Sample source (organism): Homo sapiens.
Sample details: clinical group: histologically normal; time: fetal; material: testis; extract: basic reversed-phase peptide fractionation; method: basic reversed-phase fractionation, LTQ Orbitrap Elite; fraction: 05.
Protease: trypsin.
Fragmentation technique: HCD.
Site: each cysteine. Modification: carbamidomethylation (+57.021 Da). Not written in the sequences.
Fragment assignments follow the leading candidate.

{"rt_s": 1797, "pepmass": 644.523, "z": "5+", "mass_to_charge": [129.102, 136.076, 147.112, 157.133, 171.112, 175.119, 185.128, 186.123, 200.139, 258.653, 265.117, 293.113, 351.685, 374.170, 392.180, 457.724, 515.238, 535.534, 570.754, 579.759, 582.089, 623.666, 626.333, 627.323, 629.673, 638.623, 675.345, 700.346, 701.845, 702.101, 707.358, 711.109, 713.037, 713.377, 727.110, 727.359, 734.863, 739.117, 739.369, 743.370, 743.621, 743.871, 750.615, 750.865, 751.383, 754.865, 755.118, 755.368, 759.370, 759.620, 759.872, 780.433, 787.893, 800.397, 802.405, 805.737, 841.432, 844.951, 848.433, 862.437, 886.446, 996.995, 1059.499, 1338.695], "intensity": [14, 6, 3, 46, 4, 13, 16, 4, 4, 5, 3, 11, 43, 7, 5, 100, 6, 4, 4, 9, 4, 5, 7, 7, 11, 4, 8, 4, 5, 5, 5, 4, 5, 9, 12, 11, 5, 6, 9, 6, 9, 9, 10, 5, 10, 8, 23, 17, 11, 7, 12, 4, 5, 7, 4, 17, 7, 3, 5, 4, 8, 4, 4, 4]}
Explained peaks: 175.119 = y1, 258.653 = y4^2, 351.685 = y6^2, 457.724 = y8^2, 515.238 = y9^2, 579.759 = y10^2, 700.346 = y12^2, 862.437 = y15^2, 627.323 = y16^3, 675.345 = y18^3, 713.037 = y19^3, 751.383 = y20^3, 805.737 = y21^3, 848.433 = y22^3, 886.446 = y23^3, 185.128 = b2, 570.754 = y10-H2O^2, 157.133 = a2, 392.180 = internal-YDL, 136.076 = immonium Y, 713.377 = y19^3+i
Rank 1: ALETM[Oxidation]NKYDLSGRPLNIKEDPDGENARR
Confidence: 99%
Modifications: oxidation on M5
Elemental formula: C134H220N42O48S
Calculated monoisotopic mass: 3217.5786 Da
Explained intensity: 52%
Taxon: Homo sapiens
Residues the ladder does not order: A1-L2, E3-M5, S11-G12, P14-N16, I17-K18, P21-D22, G23-E24, N25-R27